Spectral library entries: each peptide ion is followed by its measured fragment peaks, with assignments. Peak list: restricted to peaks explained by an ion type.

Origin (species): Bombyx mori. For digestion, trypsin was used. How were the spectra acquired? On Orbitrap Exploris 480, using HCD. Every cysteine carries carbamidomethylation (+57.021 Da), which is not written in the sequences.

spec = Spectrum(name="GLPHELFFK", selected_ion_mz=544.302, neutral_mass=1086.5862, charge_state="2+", ms2=[(120.081,999,"immonium F"),(129.103,414,"y1-H2O"),(130.087,256,"y1-NH3"),(143.118,632,"a2"),(147.113,401,"y1"),(171.113,78,"b2"),(207.126,93,"int. PH-CO"),(235.120,343,"int. PH"),(294.182,167,"y2"),(364.162,130,"int. PHE"),(410.723,420,"y6++"),(441.251,79,"y3"),(459.249,506,"y7++"),(477.247,128,"int. LPHE"),(554.336,100,"y4"),(624.316,173,"int. PHELF"),(647.354,279,"b6"),(683.379,255,"y5"),(771.384,88,"int. PHELFF"),(794.424,89,"b7"),(820.438,251,"y6"),(917.491,233,"y7")])
ID confidence: 0.99

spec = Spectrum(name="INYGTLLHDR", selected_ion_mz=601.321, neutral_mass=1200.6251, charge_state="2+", ms2=[(136.076,382,"immonium Y"),(175.120,506,"y1"),(200.140,164,"a2"),(211.108,218,"b2-NH3"),(228.135,673,"b2"),(250.119,245,"int. NY-CO"),(278.115,99,"int. NY"),(290.147,122,"y2"),(406.226,65,"y7++"),(410.179,104,"y3-NH3"),(427.206,332,"y3"),(487.757,128,"y8++"),(540.291,368,"y4"),(544.778,60,"y9++"),(653.375,309,"y5"),(754.423,278,"y6"),(793.438,75,"y7-H2O"),(794.425,71,"y7-NH3"),(811.445,999,"y7"),(956.494,62,"y8-H2O"),(957.487,85,"y8-NH3"),(974.509,898,"y8"),(1071.524,105,"y9-NH3"),(1088.551,372,"y9")])
ID confidence: 0.99

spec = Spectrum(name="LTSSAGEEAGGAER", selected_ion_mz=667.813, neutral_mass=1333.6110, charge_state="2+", ms2=[(171.078,48,"int. TS-H2O"),(175.120,245,"y1"),(187.145,338,"a2"),(189.088,48,"int. TS"),(197.129,175,"b2-H2O"),(215.139,323,"b2"),(258.110,100,"int. AGE"),(284.162,142,"b3-H2O"),(371.194,57,"b4-H2O"),(442.231,58,"b5-H2O"),(489.243,261,"y5"),(560.279,355,"y6"),(646.303,69,"b7"),(658.807,69,"prec-H2O++"),(689.323,331,"y7"),(818.364,203,"y8"),(875.387,999,"y9"),(946.426,446,"y10"),(1033.455,329,"y11"),(1102.474,55,"y12-H2O"),(1120.488,756,"y12"),(1221.534,112,"y13")])
ID confidence: 0.99

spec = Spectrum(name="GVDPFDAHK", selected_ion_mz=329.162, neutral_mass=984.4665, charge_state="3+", ms2=[(110.072,154,"immonium H"),(120.081,189,"immonium F"),(129.103,999,"a2"),(130.087,59,"y1-NH3"),(147.113,87,"y1"),(157.097,138,"b2"),(209.104,60,"int. AH"),(266.161,48,"y2-H2O"),(284.172,85,"y2"),(324.131,61,"int. DAH"),(348.677,51,"y6-H2O++"),(355.210,91,"y3"),(357.683,185,"y6++"),(360.157,38,"int. DPF"),(452.228,33,"y4-H2O"),(470.236,134,"y4"),(471.203,32,"int. FDAH"),(599.297,47,"y5-H2O"),(617.305,235,"y5")])
ID confidence: 0.99